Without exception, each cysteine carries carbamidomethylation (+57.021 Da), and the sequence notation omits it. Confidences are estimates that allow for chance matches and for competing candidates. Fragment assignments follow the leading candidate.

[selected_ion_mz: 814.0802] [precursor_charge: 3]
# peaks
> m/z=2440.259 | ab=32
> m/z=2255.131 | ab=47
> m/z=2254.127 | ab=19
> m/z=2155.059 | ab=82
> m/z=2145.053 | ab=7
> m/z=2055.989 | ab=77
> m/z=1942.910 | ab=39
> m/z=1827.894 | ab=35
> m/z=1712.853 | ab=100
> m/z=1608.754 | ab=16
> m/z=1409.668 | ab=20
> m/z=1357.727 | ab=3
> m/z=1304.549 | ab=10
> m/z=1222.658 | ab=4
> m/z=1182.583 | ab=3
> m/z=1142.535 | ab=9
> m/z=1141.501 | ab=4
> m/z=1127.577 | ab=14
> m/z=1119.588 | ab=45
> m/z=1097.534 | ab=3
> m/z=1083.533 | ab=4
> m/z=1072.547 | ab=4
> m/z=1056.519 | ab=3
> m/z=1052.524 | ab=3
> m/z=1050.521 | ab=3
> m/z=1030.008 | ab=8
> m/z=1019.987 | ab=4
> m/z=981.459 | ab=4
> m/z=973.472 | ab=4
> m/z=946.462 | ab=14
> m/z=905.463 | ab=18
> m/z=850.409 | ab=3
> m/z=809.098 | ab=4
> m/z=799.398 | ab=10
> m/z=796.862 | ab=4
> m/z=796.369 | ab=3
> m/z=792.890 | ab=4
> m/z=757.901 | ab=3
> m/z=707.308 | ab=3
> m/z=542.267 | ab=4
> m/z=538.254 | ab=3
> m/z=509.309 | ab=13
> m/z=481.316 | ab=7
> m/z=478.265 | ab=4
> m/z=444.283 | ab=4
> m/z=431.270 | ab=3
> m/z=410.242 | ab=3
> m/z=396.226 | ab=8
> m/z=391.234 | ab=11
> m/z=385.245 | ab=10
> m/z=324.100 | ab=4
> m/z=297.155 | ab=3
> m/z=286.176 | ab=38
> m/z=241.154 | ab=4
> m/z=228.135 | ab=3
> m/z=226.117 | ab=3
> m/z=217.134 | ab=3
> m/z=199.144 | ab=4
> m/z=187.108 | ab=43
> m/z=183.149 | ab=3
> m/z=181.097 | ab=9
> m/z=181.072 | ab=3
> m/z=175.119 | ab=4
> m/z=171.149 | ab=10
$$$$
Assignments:
391.234  y3
478.265  y4
799.398  y7
946.462  y8
1083.533  y9
542.267  y9(2+)
1712.853  y14
1827.894  y15
1942.910  y16
2055.989  y17
2155.059  y18
2254.127  y19
1127.577  y19(2+)
187.108  b2
286.176  b3
385.245  b4
1019.987  y17-NH3(2+)
973.472  b17-NH3(2+)
171.149  int. VV-CO
199.144  int. VV
2255.131  y19 13C
Putative peptide: SVVVLDDPNRVYHFSFSSPFK 99%
PTMs: none; Elemental formula: C114H166N28O32; Precursor error: -1.4 ppm; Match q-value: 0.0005; Protein: Decapping nuclease (NEMVEDRAFT_v1g221590, A7T2Z5); Precursor neutral mass: 2439.219 Da

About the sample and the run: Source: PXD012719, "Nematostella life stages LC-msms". The sample material stems from Nematostella vectensis. Cleaved with trypsin. Mass spectrometer used: Q Exactive. Fragments with a clear isotope pattern were recalculated as singly charged ions.